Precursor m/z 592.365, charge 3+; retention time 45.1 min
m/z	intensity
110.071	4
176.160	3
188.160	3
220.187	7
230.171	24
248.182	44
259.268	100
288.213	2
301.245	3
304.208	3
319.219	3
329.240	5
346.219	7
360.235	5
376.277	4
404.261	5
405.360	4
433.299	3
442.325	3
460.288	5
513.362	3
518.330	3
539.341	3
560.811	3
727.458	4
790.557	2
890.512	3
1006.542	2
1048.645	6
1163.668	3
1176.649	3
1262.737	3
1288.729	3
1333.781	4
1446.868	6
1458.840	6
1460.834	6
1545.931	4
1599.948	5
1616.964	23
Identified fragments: 376.277 y1 +K(tmt), 433.299 y2 +G, 790.557 y3 +K(tmt), 1048.645 y5 +EE, 1163.668 y6 +D, 1262.737 y7 +V, 1333.781 y8 +A, 1446.868 y9 +L, 329.240 b1 +(tmt)-V, 442.325 b2 +L, 513.362 b3 +A, 727.458 b5 +VD, 301.245 a1, 230.171 cleaved tag
ID: (tmt)-VLAVDEEK(tmt)GK(tmt), probability 0.99
Modifications: a TMT 6/10/11-plex tag on the N-terminus, a TMT 6/10/11-plex tag on K8 and a TMT 6/10/11-plex tag on K10
Chemical formula: C71[13C]12H142N15[15N]3O23
Explained intensity: 22%
Backbone bonds with an ion: 8 of 9
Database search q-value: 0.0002
From protein: General stress protein 13 (yugI, P80870)
Residues: 62-71
Species: Bacillus subtilis

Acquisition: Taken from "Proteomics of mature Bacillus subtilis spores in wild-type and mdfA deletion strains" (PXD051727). Sample: Bacillus subtilis PY79. Experimental condition: strain: PY79; material: mature spores; extract: high pH reversed-phase peptide fraction; fraction: 8. Protease for the digest: trypsin. Note that the instrument was Orbitrap Fusion.